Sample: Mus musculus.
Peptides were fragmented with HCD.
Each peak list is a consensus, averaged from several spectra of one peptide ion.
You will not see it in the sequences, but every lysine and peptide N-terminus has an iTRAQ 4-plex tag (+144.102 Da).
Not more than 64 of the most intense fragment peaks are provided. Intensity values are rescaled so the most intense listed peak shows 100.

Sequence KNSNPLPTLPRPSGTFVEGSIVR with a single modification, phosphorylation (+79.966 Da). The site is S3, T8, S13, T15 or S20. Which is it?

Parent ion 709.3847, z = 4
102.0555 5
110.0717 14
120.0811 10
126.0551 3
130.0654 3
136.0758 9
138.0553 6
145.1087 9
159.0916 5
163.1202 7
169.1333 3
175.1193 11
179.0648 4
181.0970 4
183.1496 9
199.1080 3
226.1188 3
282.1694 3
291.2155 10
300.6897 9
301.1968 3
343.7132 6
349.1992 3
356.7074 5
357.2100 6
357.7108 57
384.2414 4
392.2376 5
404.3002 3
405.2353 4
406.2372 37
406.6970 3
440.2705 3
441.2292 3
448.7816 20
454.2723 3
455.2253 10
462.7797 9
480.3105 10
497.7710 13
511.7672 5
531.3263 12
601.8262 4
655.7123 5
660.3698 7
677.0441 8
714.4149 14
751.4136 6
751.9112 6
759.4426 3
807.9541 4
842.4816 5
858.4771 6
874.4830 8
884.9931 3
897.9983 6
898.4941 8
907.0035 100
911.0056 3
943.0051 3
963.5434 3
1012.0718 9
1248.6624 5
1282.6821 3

Checked against b5^2+ at 455.2253, y17^2+ at 907.0035 and y19^2+ at 1012.0718: S3 fits, no fit for T8. For b5^2+ at 455.2253, y17^2+ at 907.0035 and y19^2+ at 1012.0718, S3 gives a match and placement on S13 gives none. Supporting ion data: b5^2+ at 455.2253, y17^2+ at 907.0035 and y19^2+ at 1012.0718. Fit: S3, not T15. S3 bears the modification, and the peptide is KNS(+79.97)NPLPTLPRPSGTFVEGSIVR.

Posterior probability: 99%
Ions assigned: y1 = 175.1193, y5 = 531.3263, y6 = 660.3698, y7 = 759.4426, y12 = 1248.6624, y14^2+ = 751.4136, y15^2+ = 807.9541, y16^2+ = 858.4771, y17^2+ = 907.0035, y18^2+ = 963.5434, y19^2+ = 1012.0718, b4^2+ = 406.6970, b5^2+ = 455.2253, b6^2+ = 511.7672, y17-18^2+ = 897.9983, y17-17^2+ = 898.4941, b3-98^2+ = 300.6897, b4-98 = 714.4149, b4-98^2+ = 357.7108, b5-98^2+ = 406.2372, b6-98^2+ = 462.7797, internal-PT-18 = 181.0970, internal-PT = 199.1080, internal-GSIV = 357.2100, immonium E = 102.0555, immonium F = 120.0811, tag ion = 145.1087, b3-98^2+ iso1 = 301.1968, y14^2+ iso1 = 751.9112